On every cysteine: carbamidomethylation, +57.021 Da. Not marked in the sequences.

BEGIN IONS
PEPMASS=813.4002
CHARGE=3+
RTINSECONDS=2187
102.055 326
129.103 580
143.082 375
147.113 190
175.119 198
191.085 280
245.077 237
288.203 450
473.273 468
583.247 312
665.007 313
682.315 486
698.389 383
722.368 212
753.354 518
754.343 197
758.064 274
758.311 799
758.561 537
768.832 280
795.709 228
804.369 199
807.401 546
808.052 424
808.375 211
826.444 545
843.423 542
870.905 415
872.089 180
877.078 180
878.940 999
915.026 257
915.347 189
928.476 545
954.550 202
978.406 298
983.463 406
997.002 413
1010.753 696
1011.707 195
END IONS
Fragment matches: y_1 = 147.113 | y_4 = 473.273 | y_6 = 698.389 | y_8 = 826.444 | y_9 = 954.550 | y_16^2 = 843.423 | y_17^2 = 878.940 | y_18^2 = 928.476 | y_19^2 = 997.002 | y_21^3 = 722.368 | b_6 = 583.247 | b_7 = 682.315 | b_8 = 753.354 | b_18^2 = 870.905 | b_20^2 = 983.463 | y_1-H2O = 129.103 | prec-H2O^3 = 807.401 | imm E = 102.055
Interpretation: SADATHVAPSETTSEKGAPQPTQK, 90%
Modified residues: none
Molecular formula: C101H164N30O40
Bond coverage: 10 of 23
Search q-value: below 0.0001
Measured neutral mass: 2437.179 Da
Order taken from the database: S1-D3, A4-T5, P9-E15, G17-A18, P19-Q20, P21-Q23

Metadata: Sample conditions: material: tempeh; extract: SDS lysate, S-Trap tryptic peptides. Digest: trypsin. Setup: Orbitrap Exploris 480, HCD.